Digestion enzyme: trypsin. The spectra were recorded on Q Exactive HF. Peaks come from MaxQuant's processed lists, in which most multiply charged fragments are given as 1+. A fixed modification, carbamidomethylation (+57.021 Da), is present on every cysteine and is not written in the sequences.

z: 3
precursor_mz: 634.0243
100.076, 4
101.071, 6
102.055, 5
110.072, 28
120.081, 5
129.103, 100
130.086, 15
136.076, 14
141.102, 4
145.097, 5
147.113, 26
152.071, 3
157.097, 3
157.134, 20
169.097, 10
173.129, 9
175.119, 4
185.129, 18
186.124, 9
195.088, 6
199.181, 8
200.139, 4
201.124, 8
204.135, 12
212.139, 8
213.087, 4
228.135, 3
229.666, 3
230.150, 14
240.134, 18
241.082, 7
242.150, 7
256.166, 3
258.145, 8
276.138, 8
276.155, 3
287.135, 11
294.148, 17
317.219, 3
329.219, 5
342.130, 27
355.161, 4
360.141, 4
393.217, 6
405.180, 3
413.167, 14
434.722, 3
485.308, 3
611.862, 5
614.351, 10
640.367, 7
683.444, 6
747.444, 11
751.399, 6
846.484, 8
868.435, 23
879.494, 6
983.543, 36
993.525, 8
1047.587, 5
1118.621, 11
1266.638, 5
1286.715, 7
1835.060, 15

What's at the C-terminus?
Lysine [K].

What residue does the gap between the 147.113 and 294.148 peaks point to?
gap=147.035; residue=methionine (M) with oxidation; residue mass=147.035

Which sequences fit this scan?
KTVGVEPAADGKGVVVVM(ox)K (99%)

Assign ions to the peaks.
129.103 (y1-H2O) | 147.113 (y1) | 240.134 (internal-PAA) | 294.148 (y2) | 130.086 (y1-NH3) | 230.150 (b2) | 1118.621 (y11) | 747.444 (y7) | 614.351 (b6) | 258.145 (internal-TVG) | 212.139 (b2-H2O) | 276.138 (y2-H2O) | 1286.715 (y13) | 683.444 (y7-CH4SO) | 393.217 (y3) | 102.055 (immonium E) | 329.219 (b3) | 1047.587 (y10) | 355.161 (internal-PAAD) | 485.308 (b5) | 256.166 (internal-VGV)

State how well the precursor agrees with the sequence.
Taking 634.0239 as the calculated m/z, the error equals +0.6 ppm.

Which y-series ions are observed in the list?
y1, y2, y3, y7, y10, y11 and y13.

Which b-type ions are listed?
b2, b3, b5 and b6.